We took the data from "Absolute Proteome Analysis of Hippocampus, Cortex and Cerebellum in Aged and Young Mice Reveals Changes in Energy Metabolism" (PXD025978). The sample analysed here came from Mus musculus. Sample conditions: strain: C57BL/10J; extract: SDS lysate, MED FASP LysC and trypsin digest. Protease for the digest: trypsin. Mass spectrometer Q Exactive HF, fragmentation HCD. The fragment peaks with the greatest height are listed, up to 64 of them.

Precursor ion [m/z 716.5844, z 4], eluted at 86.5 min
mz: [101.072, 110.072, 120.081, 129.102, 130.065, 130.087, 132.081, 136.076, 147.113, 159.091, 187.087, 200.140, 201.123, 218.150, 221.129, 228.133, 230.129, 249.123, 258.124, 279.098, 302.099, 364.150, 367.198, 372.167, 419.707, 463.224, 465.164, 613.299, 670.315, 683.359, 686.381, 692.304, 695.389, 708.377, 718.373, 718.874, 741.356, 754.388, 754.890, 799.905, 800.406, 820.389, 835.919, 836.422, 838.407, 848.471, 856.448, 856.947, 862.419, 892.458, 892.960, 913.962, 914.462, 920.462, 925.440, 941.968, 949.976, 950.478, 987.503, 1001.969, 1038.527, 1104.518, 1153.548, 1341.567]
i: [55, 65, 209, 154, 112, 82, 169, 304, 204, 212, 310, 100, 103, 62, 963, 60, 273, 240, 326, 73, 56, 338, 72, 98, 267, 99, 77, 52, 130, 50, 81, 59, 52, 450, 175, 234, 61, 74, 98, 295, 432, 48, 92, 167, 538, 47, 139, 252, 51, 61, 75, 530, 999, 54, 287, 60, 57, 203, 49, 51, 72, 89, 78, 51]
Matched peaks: 110.07: immonium H; 120.08: immonium F; 129.10: y1-H2O; 130.09: y1-NH3; 136.08: immonium Y; 147.11: y1; 159.09: immonium W; 200.14: y2-H2O; 201.12: y2-NH3; 218.15: y2; 230.13: a2; 258.12: b2; 302.10: internal DAD; 372.17: b3; 419.71: y8 2+; 463.22: y9 2+; 465.16: internal YDAD; 613.30: y5; 670.32: y6; 741.36: y7; 820.39: y8-H2O; 838.41: y8; 925.44: y9; 1038.53: y10; 1153.55: y11
Best hit: AWNLENRFSGWYDADLSPAGHEEAK
Confidence in the match: 0.90
Formula: C128H179N35O41 | Monoisotopic mass: 2862.2998 Da | Explained intensity: 35% | Backbone bonds with an ion: 11 of 24 | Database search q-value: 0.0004 | Residues the ladder does not order: A1-W2, L4-A14, H21-E23